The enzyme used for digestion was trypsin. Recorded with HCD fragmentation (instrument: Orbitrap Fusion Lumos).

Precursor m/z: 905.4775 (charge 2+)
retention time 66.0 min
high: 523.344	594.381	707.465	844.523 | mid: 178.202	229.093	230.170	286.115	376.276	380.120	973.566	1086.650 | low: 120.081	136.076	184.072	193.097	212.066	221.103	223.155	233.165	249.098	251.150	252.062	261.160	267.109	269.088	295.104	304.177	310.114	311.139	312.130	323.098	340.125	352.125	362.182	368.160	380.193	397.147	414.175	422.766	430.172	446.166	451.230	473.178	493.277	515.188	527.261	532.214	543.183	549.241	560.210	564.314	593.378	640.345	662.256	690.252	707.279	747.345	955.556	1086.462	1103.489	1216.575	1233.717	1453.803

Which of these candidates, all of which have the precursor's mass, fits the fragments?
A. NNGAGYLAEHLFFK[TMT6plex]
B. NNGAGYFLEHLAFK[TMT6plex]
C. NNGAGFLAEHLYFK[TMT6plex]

Candidate B, NNGAGYFLEHLAFK[TMT6plex]. Matched b and y ions by option: 7 for A, 14 for B and 6 for C.

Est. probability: 99%
Fragment annotation: 120.081 -> F immonium | 136.076 -> Y immonium | 212.066 -> b2-NH3 | 223.155 -> internal HL-CO | 229.093 -> b2 | 230.170 -> whole tag | 233.165 -> internal FL-CO | 249.098 -> internal EH-H2O | 251.150 -> internal HL | 261.160 -> internal FL | 267.109 -> internal EH | 269.088 -> b3-NH3 | 286.115 -> b3 | 311.139 -> internal YF | 340.125 -> b4-NH3 | 362.182 -> internal LEH-H2O | 368.160 -> internal GYF | 376.276 -> y1 | 380.193 -> internal LEH | 397.147 -> b5-NH3 | 414.175 -> b5 | 451.230 -> internal EHLA | 493.277 -> internal LEHL | 523.344 -> y2 | 527.261 -> internal FLEH | 560.210 -> b6-NH3 | 594.381 -> y3 | 707.279 -> b7-NH3 | 707.465 -> y4 | 844.523 -> y5 | 955.556 -> y6-H2O | 973.566 -> y6 | 1086.462 -> b10-NH3 | 1086.650 -> y7 | 1103.489 -> b10 | 1216.575 -> b11 | 1233.717 -> y8 | 1453.803 -> y10